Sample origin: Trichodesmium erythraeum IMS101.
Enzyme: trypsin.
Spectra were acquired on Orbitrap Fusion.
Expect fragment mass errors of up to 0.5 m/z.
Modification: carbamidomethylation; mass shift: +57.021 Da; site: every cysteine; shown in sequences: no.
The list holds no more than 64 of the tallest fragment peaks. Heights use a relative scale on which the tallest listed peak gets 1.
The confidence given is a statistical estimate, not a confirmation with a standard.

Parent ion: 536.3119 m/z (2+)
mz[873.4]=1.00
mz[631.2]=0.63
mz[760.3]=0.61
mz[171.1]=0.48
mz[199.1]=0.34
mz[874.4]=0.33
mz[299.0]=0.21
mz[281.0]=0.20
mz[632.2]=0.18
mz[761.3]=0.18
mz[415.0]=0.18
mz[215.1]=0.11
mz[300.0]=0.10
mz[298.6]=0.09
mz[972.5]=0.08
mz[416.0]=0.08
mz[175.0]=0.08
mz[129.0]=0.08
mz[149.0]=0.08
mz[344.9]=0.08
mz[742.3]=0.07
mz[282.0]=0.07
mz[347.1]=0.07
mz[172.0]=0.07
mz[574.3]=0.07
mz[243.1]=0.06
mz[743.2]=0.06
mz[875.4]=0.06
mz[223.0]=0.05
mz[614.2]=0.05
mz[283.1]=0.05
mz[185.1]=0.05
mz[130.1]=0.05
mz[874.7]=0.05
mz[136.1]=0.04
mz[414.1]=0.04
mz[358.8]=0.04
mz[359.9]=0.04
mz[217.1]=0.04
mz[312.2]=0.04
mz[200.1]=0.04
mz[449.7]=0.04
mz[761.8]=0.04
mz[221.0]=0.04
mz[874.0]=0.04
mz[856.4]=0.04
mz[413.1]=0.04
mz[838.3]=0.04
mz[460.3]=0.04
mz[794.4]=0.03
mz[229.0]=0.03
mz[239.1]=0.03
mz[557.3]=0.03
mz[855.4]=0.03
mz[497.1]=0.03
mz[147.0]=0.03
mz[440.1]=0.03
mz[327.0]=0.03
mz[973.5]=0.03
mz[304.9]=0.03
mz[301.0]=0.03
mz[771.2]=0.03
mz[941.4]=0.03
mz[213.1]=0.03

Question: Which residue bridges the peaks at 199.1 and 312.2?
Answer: The residue matching the gap of 113.1 is leucine or isoleucine (L/I), residue mass 113.1.

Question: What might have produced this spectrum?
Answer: VVLEGNLTAR
ID confidence: very strong
Could also be: none

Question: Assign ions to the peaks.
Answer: y8 (873.4); y6 (631.2); y7 (760.3); a2 (171.1); b2 (199.1); y6 isotope (632.2); y7 isotope (761.3); y9 (972.5); y1 (175.0); y7-H2O (742.3); y3 (347.1); y5 (574.3); y6-NH3 (614.2); b3 (312.2); y8-NH3 (856.4); y4 (460.3); y5-NH3 (557.3); y8-H2O (855.4); y9 isotope (973.5)

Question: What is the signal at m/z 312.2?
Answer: m/z 312.2 is identified as b3, representing the first 3 residues (VVL), charge 1+.